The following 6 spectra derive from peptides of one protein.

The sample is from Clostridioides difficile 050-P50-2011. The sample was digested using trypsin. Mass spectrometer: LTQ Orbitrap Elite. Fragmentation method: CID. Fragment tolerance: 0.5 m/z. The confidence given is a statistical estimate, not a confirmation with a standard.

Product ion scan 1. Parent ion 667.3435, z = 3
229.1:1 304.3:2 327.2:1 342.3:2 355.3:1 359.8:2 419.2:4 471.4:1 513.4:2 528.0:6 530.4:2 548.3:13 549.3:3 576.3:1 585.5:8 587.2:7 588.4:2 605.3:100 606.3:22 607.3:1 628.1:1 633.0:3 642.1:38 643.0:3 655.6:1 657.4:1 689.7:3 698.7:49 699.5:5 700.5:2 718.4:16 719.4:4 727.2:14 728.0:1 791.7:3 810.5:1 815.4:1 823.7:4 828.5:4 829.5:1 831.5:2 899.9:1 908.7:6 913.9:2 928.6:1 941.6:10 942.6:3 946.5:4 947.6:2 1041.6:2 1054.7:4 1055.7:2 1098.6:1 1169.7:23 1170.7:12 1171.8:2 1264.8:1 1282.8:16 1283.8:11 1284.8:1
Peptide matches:
* ALGIGTDAEIIDLLGEDER (prob. 0.99)
Fragment ions: 605.3 y5, 698.7 b14^2, 642.1 b13^2, 1169.7 b12, 606.3 y5 iso1, 718.4 y6, 1282.8 b13, 727.2 b15^2, 548.3 y4, 1170.7 b12 iso1, 1283.8 b13 iso1, 941.6 b10, 585.5 b12^2, 528.0 b11^2, 908.7 y17^2, 699.5 b8, 828.5 b9, 946.5 y8, 1054.7 b11, 719.4 y6 iso1, 419.2 y3, 823.7 y15^2, 942.6 b10 iso1, 689.7 b14-H2O^2, 791.7 b16^2, 549.3 y4 iso1, 633.0 b13-H2O^2, 304.3 y2, 1055.7 b11 iso1, 947.6 y8 iso1, 700.5 b8 iso1, 829.5 b9 iso1

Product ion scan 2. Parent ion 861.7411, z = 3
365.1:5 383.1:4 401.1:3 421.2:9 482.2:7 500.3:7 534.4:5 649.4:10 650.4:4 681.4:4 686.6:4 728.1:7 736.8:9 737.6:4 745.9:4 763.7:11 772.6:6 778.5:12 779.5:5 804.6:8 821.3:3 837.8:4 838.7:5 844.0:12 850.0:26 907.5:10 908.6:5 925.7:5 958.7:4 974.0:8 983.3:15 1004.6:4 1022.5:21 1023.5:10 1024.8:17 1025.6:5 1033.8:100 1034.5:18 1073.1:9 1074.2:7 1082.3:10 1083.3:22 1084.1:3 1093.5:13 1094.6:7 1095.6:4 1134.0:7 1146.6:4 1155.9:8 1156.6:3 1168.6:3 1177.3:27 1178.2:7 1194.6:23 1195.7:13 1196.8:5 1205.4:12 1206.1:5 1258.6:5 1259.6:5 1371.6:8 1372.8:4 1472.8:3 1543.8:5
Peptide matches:
* ETSTVTDEIHYLTADEEDLFVR (prob. 0.99)
Fragment ions: 1033.8 y17^2, 1177.3 y20^2, 1194.6 y10, 1083.3 y18^2, 1022.5 y8, 983.3 y16^2, 1093.5 y9, 1195.7 y10 iso1, 778.5 y6, 1205.4 b21^2, 1082.3 b19^2, 907.5 y7, 649.4 y5, 1023.5 y8 iso1, 1073.1 b19-H2O^2, 421.2 y3, 1371.6 b12-H2O, 804.6 y13^2, 1155.9 b20^2, 974.0 y16-H2O^2, 1094.6 y9 iso1, 500.3 b5-H2O, 1543.8 b14-H2O, 779.5 y6 iso1, 1258.6 b11-H2O, 908.6 y7 iso1, 534.4 y4, 1259.6 b11-H2O iso1, 925.7 y15^2, 1372.8 b12-H2O iso1, 650.4 y5 iso1, 745.9 b13^2, 1146.6 b20-H2O^2, 1472.8 b13-H2O, 401.1 b4-H2O

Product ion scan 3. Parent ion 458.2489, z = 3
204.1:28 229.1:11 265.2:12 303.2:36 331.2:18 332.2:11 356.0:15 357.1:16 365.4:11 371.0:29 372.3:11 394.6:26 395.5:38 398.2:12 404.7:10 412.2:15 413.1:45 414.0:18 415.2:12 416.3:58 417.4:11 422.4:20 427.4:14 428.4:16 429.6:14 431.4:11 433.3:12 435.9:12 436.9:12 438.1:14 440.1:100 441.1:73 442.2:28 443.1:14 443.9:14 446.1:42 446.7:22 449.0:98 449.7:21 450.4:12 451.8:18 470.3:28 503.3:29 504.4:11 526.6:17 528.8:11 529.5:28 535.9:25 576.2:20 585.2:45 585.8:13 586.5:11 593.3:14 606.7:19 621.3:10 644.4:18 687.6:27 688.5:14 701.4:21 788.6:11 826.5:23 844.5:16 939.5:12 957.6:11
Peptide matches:
* IGAEVDSGDILVGK (prob. 0.99)
Fragment ions: 416.3 y4, 585.2 b6 or b12^2, 303.2 y3, 470.3 b5 or b10-H2O^2, 529.5 y5, 204.1 y2, 535.9 b11^2, 701.4 y7, 644.4 y6, 844.5 b9, 365.4 b8^2, 417.4 y4 iso1, 788.6 y8

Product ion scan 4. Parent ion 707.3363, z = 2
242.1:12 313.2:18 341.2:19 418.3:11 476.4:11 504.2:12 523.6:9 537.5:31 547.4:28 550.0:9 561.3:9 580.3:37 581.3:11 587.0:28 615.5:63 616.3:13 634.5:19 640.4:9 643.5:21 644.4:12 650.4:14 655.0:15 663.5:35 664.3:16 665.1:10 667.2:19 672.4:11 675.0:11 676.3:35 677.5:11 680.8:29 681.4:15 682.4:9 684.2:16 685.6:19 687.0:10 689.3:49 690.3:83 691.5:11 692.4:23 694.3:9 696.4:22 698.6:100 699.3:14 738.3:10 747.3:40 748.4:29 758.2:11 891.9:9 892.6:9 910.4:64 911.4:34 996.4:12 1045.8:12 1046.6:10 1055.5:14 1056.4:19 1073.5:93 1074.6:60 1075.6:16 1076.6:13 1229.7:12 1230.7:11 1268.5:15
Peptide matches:
* SPGVYYAEERDK (prob. 0.99)
Fragment ions: 698.6 precursor-H2O^2, 1073.5 y8, 910.4 y7, 615.5 y10^2, 1074.6 y8 iso1, 747.3 y6, 676.3 y5, 911.4 y7 iso1, 537.5 y8^2, 547.4 y4, 587.0 y9^2, 341.2 b4, 667.2 b6, 1056.4 y8-NH3, 313.2 a4, 1229.7 y10, 996.4 b9, 242.1 b3, 504.2 b5, 1230.7 y10 iso1, 418.3 y3, 738.3 b7

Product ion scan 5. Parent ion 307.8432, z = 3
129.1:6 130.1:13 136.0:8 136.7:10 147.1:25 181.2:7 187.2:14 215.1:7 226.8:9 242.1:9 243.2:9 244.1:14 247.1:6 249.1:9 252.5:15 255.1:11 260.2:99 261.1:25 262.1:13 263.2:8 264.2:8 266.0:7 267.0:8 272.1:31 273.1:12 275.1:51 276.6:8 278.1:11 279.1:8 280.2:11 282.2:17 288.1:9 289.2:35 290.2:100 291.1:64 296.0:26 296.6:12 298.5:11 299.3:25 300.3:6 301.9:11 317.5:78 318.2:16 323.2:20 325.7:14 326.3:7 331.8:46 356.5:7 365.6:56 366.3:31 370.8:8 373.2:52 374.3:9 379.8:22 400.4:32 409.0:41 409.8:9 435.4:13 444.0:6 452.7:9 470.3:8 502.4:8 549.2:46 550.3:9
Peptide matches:
* DRYNLLK (prob. 0.98)
Fragment ions: 260.2 y2, 373.2 y3, 275.1 b4^2, 331.8 b5^2, 549.2 b4, 272.1 b2, 147.1 y1, 244.1 a2 or y4^2, 325.7 y5^2, 130.1 y1-NH3, 255.1 b2-NH3, 136.7 b2^2, 243.2 y2-NH3, 242.1 y2-H2O, 550.3 b4 iso1, 374.3 y3 iso1, 136.0 imm. Y, 129.1 y1-H2O

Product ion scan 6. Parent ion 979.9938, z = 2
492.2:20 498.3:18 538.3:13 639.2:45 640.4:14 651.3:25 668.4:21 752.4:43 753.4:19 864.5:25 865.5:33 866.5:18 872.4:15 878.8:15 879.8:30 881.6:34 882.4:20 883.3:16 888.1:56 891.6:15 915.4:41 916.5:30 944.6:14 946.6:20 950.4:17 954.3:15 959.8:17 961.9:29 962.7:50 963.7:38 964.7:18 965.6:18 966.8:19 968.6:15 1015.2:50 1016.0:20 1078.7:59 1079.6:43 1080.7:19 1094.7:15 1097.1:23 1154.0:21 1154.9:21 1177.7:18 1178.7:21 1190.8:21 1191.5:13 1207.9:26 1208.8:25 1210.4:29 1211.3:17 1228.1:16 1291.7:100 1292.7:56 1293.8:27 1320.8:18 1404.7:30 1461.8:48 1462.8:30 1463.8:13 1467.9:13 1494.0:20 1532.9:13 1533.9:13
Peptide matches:
* AIQNAGINVVNLLM(ox)DDDK (prob. 0.99)
Fragment ions: 1291.7 y11, 1078.7 y9, 1292.7 y11 iso1, 888.1 y16^2, 962.7 b10-H2O, 1461.8 y13, 639.2 y5, 752.4 y6, 1079.6 y9 iso1, 963.7 b10-H2O iso1, 881.6 b9, 865.5 y7, 1404.7 y12, 1462.8 y13 iso1, 1207.9 b12, 864.5 b9-NH3, 651.3 b7-NH3, 1190.8 b12-NH3, 668.4 b7, 492.2 y4, 882.4 b9 iso1, 753.4 y6 iso1, 1320.8 b13, 1177.7 y10, 866.5 y7 iso1, 498.3 b5, 1094.7 b11, 944.6 y17^2, 1532.9 y14, 1467.9 b14, 538.3 b6-NH3, 1533.9 y14 iso1

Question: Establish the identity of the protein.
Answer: DNA-directed RNA polymerase subunit beta (rpoB, Q18CF1).

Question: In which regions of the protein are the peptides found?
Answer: SPGVYYAEERDK (140-151), ALGIGTDAEIIDLLGEDER (197-215), AIQNAGINVVNLLMDDDK (316-333), ETSTVTDEIHYLTADEEDLFVR (573-594), DRYNLLK (721-727), IGAEVDSGDILVGK (845-858).

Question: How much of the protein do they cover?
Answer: 7% of the protein: 92 of 1238 residues.